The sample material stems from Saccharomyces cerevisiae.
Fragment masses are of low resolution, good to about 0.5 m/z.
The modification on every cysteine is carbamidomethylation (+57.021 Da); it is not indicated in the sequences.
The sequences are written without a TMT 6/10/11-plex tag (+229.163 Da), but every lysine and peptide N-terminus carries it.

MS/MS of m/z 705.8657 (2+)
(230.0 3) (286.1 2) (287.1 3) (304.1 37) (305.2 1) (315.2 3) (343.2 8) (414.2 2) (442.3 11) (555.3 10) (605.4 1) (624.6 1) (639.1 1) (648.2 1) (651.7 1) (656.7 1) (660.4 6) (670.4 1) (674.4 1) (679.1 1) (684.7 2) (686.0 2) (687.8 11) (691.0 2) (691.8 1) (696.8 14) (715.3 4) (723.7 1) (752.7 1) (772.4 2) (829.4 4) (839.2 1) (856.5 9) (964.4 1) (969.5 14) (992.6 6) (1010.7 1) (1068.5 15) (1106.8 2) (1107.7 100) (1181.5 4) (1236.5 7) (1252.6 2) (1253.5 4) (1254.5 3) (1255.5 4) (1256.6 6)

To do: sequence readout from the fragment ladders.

A precursor at m/z 705.8657 with charge 2+ means a neutral mass of 1409.717 Da.

y ions, from the C-terminus, starting at water plus a proton (19.018):
y2 304.1: +285.1 = a gap (could be E + R, or V + W, in either order)
y? 856.5: +552.4 = a stretch of undetermined residues
y? 969.5: +113.0 = L/I
y? 1068.5: +99.0 = V
Final y -> MH+: 342.2 = L/I with the terminal +229.16

b ions, from the N-terminus, starting at a proton (1.007):
b1 343.2: +342.2 = L/I with the terminal +229.16
b2 442.3: +99.1 = V
b3 555.3: +113.0 = L/I
b4 715.3: +160.0 = C(+57.02)
b5 772.4: +57.1 = G
b6 829.4: +57.0 = G
b7 992.6: +163.2 = Y
b8 1107.7: +115.1 = D
b9 1236.5: +128.8 = E
The gap from the last b ion to the whole peptide (MH+, less water) is 156.2, which corresponds to R

The matching peptide is LVICGGYDER; 1409.718 Da is its calculated mass. Telling L from I takes more than these masses.

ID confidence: firm
Ion assignments: 287.1: y2-NH3, 304.1: y2, 315.2: a1, 343.2: b1, 442.3: b2, 555.3: b3, 696.8: precursor-H2O 2+, 715.3: b4, 772.4: b5, 829.4: b6, 856.5: y7, 969.5: y8, 992.6: b7, 1068.5: y9, 1107.7: b8, 1236.5: b9